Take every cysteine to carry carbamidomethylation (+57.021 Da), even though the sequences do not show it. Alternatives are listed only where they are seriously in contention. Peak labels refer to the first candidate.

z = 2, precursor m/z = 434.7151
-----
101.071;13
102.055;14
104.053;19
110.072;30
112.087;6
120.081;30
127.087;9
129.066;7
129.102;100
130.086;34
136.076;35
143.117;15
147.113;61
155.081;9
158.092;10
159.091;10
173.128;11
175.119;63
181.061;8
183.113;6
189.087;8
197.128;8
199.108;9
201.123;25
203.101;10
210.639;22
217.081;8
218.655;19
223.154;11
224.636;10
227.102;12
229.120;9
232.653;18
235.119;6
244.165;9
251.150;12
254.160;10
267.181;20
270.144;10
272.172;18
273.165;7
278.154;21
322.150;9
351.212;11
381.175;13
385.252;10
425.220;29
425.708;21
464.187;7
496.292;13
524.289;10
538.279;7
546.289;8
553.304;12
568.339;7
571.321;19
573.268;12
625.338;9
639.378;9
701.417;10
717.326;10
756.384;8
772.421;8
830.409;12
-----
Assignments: [(147.11, "y1"), (278.15, "y2"), (425.22, "y3"), (524.29, "y4"), (625.34, "y5"), (129.10, "y1-H2O"), (130.09, "y1-NH3"), (573.27, "b5-H2O"), (101.07, "a1"), (425.71, "parent-H2O++"), (104.05, "immonium M"), (120.08, "immonium F")]
Leading candidate: QDTVFMK (prob. 0.98)
Chemical formula: C38H61N9O12S
Intensity explained: 35%
Cleavages seen: 5 of 6
From protein: Protein EFR3 homolog B (Efr3b, Q6ZQ18)
Position in protein: 513-519
Precursor neutral mass: 867.416 Da
Order taken from the database: Q1-D2

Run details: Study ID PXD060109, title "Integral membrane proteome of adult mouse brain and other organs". The sample was obtained from Mus musculus. Digestion of the proteins employed trypsin.